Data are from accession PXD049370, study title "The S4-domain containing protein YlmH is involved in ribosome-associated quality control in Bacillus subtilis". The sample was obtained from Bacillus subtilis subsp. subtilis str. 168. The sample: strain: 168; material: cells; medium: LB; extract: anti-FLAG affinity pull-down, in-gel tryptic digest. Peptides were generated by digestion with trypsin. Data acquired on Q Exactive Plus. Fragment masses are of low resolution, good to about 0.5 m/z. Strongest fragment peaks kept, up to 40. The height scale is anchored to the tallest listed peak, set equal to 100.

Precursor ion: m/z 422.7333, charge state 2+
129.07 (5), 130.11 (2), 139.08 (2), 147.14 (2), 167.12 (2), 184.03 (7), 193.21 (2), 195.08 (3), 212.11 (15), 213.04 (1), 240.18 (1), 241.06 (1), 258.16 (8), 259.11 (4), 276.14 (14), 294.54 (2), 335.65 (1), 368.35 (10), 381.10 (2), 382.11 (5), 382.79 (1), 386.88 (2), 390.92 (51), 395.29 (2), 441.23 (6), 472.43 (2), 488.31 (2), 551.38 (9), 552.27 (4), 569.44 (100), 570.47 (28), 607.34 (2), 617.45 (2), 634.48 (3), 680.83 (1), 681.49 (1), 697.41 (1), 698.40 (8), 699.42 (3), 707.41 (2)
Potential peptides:
1. M[Oxidation]KPPVEK [99%]
Theoretical neutral mass: 843.4524 Da | Explained intensity: 53% | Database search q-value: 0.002 | Organism: Bacillus subtilis
Marked peaks: 129.07 y1-H2O, 147.14 y1, 276.14 y2 or b2, 551.38 b5-H2O or y5-H2O, 569.44 y5, 570.47 y5 M+1, 698.40 b6, 699.42 b6 M+1